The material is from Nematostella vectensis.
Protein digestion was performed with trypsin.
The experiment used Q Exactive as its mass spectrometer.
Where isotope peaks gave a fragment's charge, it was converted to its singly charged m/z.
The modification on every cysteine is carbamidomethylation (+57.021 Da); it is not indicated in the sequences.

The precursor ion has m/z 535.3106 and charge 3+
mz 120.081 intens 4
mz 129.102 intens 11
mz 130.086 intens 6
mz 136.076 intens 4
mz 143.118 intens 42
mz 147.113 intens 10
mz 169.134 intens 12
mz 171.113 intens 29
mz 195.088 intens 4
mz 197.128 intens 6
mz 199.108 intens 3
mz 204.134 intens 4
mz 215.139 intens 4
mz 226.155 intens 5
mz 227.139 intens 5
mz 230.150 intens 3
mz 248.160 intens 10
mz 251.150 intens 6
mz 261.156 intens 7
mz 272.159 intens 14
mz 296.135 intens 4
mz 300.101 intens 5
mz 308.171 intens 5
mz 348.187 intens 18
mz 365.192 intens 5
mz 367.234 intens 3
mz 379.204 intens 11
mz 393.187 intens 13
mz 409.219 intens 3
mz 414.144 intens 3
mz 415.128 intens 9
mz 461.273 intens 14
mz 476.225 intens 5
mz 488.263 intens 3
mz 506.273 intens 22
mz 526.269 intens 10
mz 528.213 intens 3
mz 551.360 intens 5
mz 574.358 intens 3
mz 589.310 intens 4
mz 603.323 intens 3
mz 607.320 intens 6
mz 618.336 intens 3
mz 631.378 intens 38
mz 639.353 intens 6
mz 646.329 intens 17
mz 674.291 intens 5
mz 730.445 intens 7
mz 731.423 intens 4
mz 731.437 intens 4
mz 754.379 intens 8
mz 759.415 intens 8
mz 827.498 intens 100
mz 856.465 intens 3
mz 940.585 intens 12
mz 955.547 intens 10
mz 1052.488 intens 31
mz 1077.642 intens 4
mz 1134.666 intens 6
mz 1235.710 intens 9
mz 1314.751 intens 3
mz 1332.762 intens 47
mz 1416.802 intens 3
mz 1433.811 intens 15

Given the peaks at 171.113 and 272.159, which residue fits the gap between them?
The difference is 101.046, which corresponds to threonine (T), residue mass 101.048.

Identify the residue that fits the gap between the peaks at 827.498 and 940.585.
Peak-to-peak difference 113.087; matches leucine or isoleucine (L/I), residue mass 113.084.

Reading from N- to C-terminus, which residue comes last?
Lysine, written K.

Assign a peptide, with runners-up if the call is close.
GLTPTGHLPVGLLSGGK
ID confidence: very high
Alternative assignments: none found

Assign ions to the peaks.
129.102 is y1-H2O+, 130.086 is y1-NH3+, 143.118 is a2+, 147.113 is y1+, 169.134 is PV-CO internal, 171.113 is b2+, 195.088 is GH internal, 197.128 is PV internal, 199.108 is TP internal, 204.134 is y2+, 215.139 is LT internal, 251.150 is HL internal, 261.156 is y3+, 272.159 is b3+, 296.135 is TGH internal, 308.171 is GHL internal, 348.187 is y4+, 367.234 is LPVG internal, 393.187 is PTGH internal, 409.219 is TGHL internal, 461.273 is y5+, 506.273 is PTGHL internal, 574.358 is y6+, 603.323 is PTGHLP internal, 631.378 is y7+, 646.329 is b7-H2O+, 730.445 is y8+, 759.415 is b8-H2O+, 827.498 is y9+, 856.465 is b9-H2O+, 940.585 is y10+, 1077.642 is y11+, 1134.666 is y12+, 1235.710 is y13+, 1314.751 is y14-H2O+, 1332.762 is y14+, 1433.811 is y15+

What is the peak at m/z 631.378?
It is y7+ at m/z 631.378: the last 7 residues (GLLSGGK), charge 1+.

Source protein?
Serine/threonine-protein phosphatase (NEMVEDRAFT_v1g245588, A7SJ38), residues 403 to 419; it is shared, with other genes numbering 1.

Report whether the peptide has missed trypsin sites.
Zero.